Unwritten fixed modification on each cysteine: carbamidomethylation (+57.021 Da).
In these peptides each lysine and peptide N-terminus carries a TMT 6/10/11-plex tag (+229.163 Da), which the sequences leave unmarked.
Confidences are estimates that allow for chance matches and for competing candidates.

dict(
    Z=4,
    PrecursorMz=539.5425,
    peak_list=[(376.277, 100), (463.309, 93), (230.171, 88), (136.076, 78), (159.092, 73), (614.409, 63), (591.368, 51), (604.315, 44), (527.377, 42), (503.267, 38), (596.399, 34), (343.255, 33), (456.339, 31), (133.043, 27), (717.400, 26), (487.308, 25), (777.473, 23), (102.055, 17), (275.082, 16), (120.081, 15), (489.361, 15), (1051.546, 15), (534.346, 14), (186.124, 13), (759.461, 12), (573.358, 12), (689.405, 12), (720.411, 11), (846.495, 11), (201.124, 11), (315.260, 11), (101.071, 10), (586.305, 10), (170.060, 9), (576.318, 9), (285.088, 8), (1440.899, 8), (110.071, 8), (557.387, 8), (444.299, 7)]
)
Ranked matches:
1. LIASYCNVGDIEGASK [99%]
PTMs: only the fixed ones
Elemental formula: C88[13C]8H157N21[15N]2O30S
Calculated monoisotopic mass: 2154.1397 Da
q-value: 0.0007
Order not shown by the fragments: C6-N7, V8-I11
What each peak is:
m/z 376.28: y1
m/z 463.31: y2
m/z 230.17: whole tag
m/z 136.08: Y immonium
m/z 614.41: b4
m/z 591.37: y4
m/z 527.38: b3
m/z 596.40: b4-H2O
m/z 343.26: b1
m/z 456.34: b2
m/z 133.04: C(cam) immonium
m/z 777.47: b5
m/z 102.06: E immonium
m/z 275.08: int. CN
m/z 1051.55: b7
m/z 534.35: y3
m/z 759.46: b5-H2O
m/z 573.36: y4-H2O
m/z 720.41: y5
m/z 315.26: a1

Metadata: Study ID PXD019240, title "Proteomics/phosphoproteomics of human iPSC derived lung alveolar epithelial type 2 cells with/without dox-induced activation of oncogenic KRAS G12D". Species: Homo sapiens. The sample: strain: iPSC line with NKX2-1 GFP and SFTPC tdTomato reporters; material: iPSC-derived alveolar epithelial type 2 cells; genotype: doxycycline-inducible KRAS G12D in AAVS1; extract: whole proteome; tmt mix: doxycycline vs vehicle. For digestion, trypsin was used. The instrument was Q Exactive HF-X. These are deconvoluted peaks, so an ion of higher charge, the precursor included, can appear at its 1+ m/z.